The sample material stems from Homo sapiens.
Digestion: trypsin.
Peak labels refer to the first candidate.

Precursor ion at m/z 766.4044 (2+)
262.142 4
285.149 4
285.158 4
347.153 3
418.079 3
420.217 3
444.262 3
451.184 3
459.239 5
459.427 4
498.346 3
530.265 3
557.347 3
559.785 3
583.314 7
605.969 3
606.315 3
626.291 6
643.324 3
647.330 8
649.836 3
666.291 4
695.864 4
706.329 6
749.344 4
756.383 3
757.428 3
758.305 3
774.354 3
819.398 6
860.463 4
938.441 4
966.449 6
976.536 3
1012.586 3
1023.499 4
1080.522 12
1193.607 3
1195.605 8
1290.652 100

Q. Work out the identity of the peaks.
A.
* 1290.652 = y12
* 1080.522 = y10
* 706.329 = y6
* 262.142 = y2
* 1023.499 = y9
* 285.158 = internal NVA
* 1193.607 = y11

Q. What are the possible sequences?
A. AAVPLGGFLC[+57.0215]NVADK (high)

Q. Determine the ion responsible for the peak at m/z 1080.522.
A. What appears at m/z 1080.522 is y10, namely the last 10 residues (GGFLCNVADK), charge 1+.

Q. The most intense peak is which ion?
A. The peak at m/z 1290.652 is the ion y12, which here means the last 12 residues (PLGGFLCNVADK), charge 1+.